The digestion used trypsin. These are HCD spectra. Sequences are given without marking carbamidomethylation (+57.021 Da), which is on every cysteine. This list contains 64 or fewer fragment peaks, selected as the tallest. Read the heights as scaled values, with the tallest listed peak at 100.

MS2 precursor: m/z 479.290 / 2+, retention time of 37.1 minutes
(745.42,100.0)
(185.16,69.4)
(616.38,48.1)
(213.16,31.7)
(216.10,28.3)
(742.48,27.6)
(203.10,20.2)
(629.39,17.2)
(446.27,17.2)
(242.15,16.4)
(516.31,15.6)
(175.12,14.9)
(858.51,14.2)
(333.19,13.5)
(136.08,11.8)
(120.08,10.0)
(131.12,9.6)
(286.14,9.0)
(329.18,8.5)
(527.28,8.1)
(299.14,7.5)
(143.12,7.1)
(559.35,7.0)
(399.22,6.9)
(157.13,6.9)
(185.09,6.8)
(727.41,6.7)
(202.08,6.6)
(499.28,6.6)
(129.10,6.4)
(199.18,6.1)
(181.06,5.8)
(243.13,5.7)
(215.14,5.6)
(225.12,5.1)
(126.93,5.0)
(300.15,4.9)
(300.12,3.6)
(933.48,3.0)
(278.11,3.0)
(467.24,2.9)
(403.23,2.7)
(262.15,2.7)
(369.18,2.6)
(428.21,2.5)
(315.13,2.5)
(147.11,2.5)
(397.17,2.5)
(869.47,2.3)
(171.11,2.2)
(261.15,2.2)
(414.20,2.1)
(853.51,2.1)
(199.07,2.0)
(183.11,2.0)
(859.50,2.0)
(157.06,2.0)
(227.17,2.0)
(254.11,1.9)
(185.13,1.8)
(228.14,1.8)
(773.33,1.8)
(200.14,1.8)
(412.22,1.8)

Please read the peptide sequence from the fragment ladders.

Precursor at m/z 479.290 and 2+, hence neutral mass 956.565 Da.

Start at 19.018 (water plus a proton) and follow the y series from the C-terminus:
y1 175.12: +156.10 = R
y2 262.15: +87.03 = S
y3 333.19: +71.04 = A
y4 446.27: +113.08 = L/I
y5 559.35: +113.08 = L/I
y6 616.38: +57.03 = G
y7 745.42: +129.04 = E
y8 858.51: +113.09 = L/I
Last y -> MH+ (whole peptide): 99.06 = V

The b ladder begins at 1.007 (a proton) and is read from the N-terminus:
b2 213.16: +212.15 = possibly L/I + V
b? 399.22: +186.06 = possibly W, or A + D, or E + G

Matched to VLEGLLASR, 956.565 Da calc. These steps cannot tell L from I.

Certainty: 99%
Annotated peaks: 143.12: internal-GL-CO, 157.13: internal-LA-CO, 171.11: internal-GL, 175.12: y1, 185.13: internal-LA, 185.16: a2, 199.18: internal-LL-CO, 213.16: b2, 215.14: internal-LE-CO, 225.12: internal-LE-H2O, 227.17: internal-LL, 243.13: internal-LE, 262.15: y2, 300.15: internal-LEG, 333.19: y3, 399.22: b4, 446.27: y4, 559.35: y5, 616.38: y6, 727.41: y7-H2O, 745.42: y7, 858.51: y8